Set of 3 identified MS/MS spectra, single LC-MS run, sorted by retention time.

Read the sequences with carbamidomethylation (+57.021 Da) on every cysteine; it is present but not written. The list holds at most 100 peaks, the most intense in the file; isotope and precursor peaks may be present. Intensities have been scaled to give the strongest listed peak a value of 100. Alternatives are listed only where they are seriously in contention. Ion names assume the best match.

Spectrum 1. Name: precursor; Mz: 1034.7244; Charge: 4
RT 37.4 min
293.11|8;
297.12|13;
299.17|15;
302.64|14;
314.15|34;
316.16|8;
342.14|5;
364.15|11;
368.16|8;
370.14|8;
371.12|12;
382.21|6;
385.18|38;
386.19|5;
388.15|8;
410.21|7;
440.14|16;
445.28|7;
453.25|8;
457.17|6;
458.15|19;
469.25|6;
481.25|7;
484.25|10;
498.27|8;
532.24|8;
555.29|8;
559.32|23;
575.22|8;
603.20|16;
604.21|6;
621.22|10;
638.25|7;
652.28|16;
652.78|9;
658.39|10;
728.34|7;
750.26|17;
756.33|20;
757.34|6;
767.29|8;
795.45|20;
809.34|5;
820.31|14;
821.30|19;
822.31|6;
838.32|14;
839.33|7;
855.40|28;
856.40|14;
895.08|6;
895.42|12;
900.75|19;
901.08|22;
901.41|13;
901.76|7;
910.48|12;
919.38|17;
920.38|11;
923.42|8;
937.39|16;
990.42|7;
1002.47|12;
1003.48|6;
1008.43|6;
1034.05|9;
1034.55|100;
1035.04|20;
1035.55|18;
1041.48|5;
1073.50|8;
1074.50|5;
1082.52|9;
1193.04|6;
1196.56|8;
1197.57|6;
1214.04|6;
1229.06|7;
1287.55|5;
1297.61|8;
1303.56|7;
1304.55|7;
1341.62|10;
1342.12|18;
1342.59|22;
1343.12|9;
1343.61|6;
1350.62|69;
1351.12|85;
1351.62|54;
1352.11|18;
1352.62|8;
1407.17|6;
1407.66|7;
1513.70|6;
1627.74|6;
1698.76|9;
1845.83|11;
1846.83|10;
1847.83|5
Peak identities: y5 at 445.28; y6 at 559.32; y7 at 658.39; y8 at 795.45; y9 at 910.48; y11 at 1082.52; y12 at 1196.56; y13 at 1297.61; y15 at 1513.70; y16 at 1627.74; y17 at 1698.76; y18 at 1845.83; y18++ at 923.42; y20++ at 1041.48; y23++ at 1193.04; y26++ at 1350.62; y26+++ at 900.75; y27++ at 1407.17; b4 at 388.15; b6 at 638.25; b7 at 767.29; b8 at 838.32; b9 at 937.39; b10 at 1008.43; y26-H2O++ at 1341.62; y26-NH3++ at 1342.12; b4-H2O at 370.14; b4-NH3 at 371.12; b5-H2O at 457.17; b5-NH3 at 458.15; b6-NH3 at 621.22; b7-NH3 at 750.26; b8-H2O at 820.31; b8-NH3 at 821.30; b9-H2O at 919.38; b10-H2O at 990.42; b13-H2O at 1303.56; b13-NH3 at 1304.55; int. YE at 293.11; int. VAQ at 299.17; int. AQN at 314.15; int. PFA at 316.16; int. YEA at 364.15; int. AQNA at 385.18; int. PFASE at 532.24; int. AQNA isotope at 386.19; y26+++ isotope at 901.08; y26+++ 2nd isotope at 901.41; y26+++ 3rd isotope at 901.76; y12 isotope at 1197.57; y26++ isotope at 1351.12; y26++ 2nd isotope at 1351.62; y27++ isotope at 1407.66; y18 isotope at 1846.83; y18 2nd isotope at 1847.83
Likeliest peptide: QSGDSYEAVAQNAIPFASESHVFANSETNGDDHVNGIGAK picked at isotope +2 (0.99)
Intensity explained: 59% | Order taken from the database: Q1-D4, S5-Y6, Q11-A13, P15-A17, S18-S20, H21-V22, S26-E27, G30-D31, G36-K40

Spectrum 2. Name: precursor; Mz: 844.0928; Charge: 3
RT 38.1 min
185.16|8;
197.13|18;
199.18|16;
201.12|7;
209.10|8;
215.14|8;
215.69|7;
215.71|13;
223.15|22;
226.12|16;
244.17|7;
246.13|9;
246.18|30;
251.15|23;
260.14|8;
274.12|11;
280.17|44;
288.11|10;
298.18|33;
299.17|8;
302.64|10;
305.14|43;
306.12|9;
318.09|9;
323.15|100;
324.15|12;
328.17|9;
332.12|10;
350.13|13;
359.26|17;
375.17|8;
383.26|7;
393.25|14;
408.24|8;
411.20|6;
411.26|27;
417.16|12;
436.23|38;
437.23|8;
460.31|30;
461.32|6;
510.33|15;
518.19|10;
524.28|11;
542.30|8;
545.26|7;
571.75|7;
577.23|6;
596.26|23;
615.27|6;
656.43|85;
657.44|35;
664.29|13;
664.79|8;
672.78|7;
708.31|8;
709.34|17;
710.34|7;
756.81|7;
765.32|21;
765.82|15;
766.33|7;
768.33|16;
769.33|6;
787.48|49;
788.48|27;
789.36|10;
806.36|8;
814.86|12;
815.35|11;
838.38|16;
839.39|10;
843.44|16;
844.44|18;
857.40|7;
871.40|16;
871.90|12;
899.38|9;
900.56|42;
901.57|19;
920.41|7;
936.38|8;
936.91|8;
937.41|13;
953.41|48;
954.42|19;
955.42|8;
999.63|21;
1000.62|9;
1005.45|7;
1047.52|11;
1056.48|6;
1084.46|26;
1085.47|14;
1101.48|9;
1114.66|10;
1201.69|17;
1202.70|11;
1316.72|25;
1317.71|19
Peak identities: y2 at 246.18; y3 at 359.26; y4 at 460.31; y6 at 656.43; y7 at 787.48; y8 at 900.56; y9 at 999.63; y10 at 1114.66; y11 at 1201.69; y12 at 1316.72; b3 at 323.15; b4 at 436.23; b5 at 596.26; b6 at 709.34; b7 at 838.38; b8 at 953.41; b9 at 1084.46; b11++ at 664.29; b13++ at 765.32; b14++ at 814.86; b15++ at 871.40; b16++ at 936.91; b3-H2O at 305.14; b3-NH3 at 306.12; b8-NH3 at 936.38; b13-NH3++ at 756.81; a4 at 408.24; int. PV at 197.13; int. VT at 201.12; int. AH at 209.10; int. TL at 215.14; int. HI-CO at 223.15; int. IC-CO at 246.13; int. HI at 251.15; int. MK at 260.14; int. IC at 274.12; int. PVT-H2O at 280.17; int. PVT at 298.18; int. DSD at 318.09; int. MPV at 328.17; int. DMK at 375.17; int. PVTL at 411.26; int. DSDV at 417.16; int. PVTLV at 510.33; int. CLED at 518.19; b3 isotope at 324.15; b4 isotope at 437.23; y4 isotope at 461.32; y6 isotope at 657.44; b11++ isotope at 664.79; b13++ isotope at 765.82; b13++ 2nd isotope at 766.33; y7 isotope at 788.48; b7 isotope at 839.39; b15++ isotope at 871.90; y8 isotope at 901.57; b16++ isotope at 937.41; b8 isotope at 954.42; b8 2nd isotope at 955.42; y9 isotope at 1000.62; b9 isotope at 1085.47; y11 isotope at 1202.70
Likeliest peptide: NAHICLEDMKDSDVIMPVTLVK picked at isotope +2 (0.99)
Intensity explained: 77% | Order taken from the database: N1-H3, P17-V18, V21-K22

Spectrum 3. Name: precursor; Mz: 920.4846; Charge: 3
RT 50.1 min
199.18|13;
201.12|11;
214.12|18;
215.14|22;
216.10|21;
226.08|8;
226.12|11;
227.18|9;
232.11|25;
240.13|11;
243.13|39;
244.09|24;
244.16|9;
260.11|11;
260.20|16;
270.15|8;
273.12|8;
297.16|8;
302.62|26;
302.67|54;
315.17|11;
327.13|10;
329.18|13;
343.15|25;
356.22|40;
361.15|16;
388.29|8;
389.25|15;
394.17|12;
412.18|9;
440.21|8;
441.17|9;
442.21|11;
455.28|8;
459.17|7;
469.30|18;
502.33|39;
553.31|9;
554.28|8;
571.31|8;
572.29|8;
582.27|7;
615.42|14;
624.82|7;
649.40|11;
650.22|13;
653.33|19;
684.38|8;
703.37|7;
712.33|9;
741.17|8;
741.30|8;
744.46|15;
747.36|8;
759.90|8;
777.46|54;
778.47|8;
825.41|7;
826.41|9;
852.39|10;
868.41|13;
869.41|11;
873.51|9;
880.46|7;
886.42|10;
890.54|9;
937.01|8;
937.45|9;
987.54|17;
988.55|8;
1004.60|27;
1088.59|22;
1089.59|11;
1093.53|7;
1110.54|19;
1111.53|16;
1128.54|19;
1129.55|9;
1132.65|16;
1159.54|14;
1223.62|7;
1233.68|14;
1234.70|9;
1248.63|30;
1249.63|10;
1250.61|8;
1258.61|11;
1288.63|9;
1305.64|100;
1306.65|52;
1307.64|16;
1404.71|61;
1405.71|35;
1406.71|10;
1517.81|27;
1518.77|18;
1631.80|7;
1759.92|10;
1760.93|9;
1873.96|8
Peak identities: y2 at 260.20; y3 at 388.29; y4 at 502.33; y5 at 615.42; y6 at 744.46; y7 at 873.51; y8 at 987.54; y9 at 1088.59; y10 at 1248.63; y10++ at 624.82; y11 at 1305.64; y11++ at 653.33; y12 at 1404.71; y13 at 1517.81; y15 at 1759.92; y15++ at 880.46; y16++ at 937.01; b3 at 214.12; b4 at 315.17; b9 at 886.42; b11 at 1128.54; y11-NH3 at 1288.63; b4-H2O at 297.16; b5-NH3 at 412.18; b9-H2O at 868.41; b11-H2O at 1110.54; b12-H2O at 1223.62; int. GTN at 273.12; int. NTI at 329.18; int. IIE at 356.22; int. EIIV at 455.28; int. IIEI at 469.30; b9-H2O isotope at 869.41; y8 isotope at 988.55; y9 isotope at 1089.59; b11-H2O isotope at 1111.53; b11 isotope at 1129.55; y10 isotope at 1249.63; y11 isotope at 1306.65; y12 isotope at 1405.71; y12 2nd isotope at 1406.71; y15 isotope at 1760.93
Likeliest peptide: GVGTNENTIIEIIVGCTNEEINKLK picked at isotope +1 (0.99)
Intensity explained: 50% | Order taken from the database: G1-G3, N5-I9, L24-K25

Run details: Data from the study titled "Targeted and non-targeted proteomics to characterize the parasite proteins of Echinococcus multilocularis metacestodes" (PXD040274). Origin (species): Echinococcus multilocularis. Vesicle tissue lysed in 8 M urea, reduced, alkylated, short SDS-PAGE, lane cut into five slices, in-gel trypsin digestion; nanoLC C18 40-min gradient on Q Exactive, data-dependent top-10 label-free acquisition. Recorded for this sample: material: metacestode vesicle tissue; method: nanoLC C18, Q Exactive, data-dependent label-free. Cleavage enzyme: trypsin. Frag. method: HCD.